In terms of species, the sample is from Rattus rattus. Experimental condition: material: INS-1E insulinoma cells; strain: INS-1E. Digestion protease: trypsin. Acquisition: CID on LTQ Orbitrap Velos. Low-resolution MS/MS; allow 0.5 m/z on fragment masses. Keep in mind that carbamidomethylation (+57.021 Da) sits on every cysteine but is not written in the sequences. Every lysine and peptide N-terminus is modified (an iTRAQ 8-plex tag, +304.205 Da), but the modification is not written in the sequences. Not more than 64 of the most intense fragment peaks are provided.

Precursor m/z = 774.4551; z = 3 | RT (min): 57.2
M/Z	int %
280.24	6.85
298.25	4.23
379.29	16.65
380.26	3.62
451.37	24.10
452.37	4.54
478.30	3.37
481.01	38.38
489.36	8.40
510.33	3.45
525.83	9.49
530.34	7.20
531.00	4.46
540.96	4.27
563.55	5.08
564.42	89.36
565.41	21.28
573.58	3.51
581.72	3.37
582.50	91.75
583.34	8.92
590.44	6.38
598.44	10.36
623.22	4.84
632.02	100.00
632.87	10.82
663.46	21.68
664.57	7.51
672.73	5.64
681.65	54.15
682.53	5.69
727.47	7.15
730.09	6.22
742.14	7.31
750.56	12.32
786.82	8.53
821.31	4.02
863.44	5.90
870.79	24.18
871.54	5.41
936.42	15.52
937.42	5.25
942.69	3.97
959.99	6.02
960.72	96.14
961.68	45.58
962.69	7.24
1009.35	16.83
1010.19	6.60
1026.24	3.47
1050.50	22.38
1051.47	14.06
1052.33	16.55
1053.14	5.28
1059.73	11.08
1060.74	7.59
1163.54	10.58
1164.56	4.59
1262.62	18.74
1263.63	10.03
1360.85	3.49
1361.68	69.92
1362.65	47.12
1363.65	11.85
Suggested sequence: NTDSDVNLVVPLSVIK
Match confidence: almost certain, 99%
Mods: only the fixed ones | Elemental formula: C89[13C]14H177N25[15N]2O32 | Calculated monoisotopic mass: 2320.3463 Da | Precursor mass error: -1.2 ppm | Protein match: Cap-specific mRNA (nucleoside-2'-O-)-methyltransferase 1 (Cmtr1, Q5U2Z5) | Protein positions: 471-486 | Precursor neutral mass: 2320.343 Da | Order not fixed by the main ion series: N1-V6
Annotation: y1+ = 451.37, y1+ iso1 = 452.37, y6++ = 481.01, b7++ = 525.83, y7++ = 530.34, y2+ = 564.42, y2+ iso1 = 565.41, b8++ = 582.50, b9++ = 632.02, y3+ = 663.46, y3+ iso1 = 664.57, b10++ = 681.65, b11++ = 730.09, y4+ = 750.56, b12++ = 786.82, y5+ = 863.44, b6+ = 936.42, b6+ iso1 = 937.42, y6-H2O+ = 942.69, y6+ = 960.72, y6+ iso1 = 961.68, b7+ = 1050.50, b7+ iso1 = 1051.47, y7+ = 1059.73, y7+ iso1 = 1060.74, b8+ = 1163.54, b8+ iso1 = 1164.56, b9+ = 1262.62, b9+ iso1 = 1263.63, b10+ = 1361.68, b10+ iso1 = 1362.65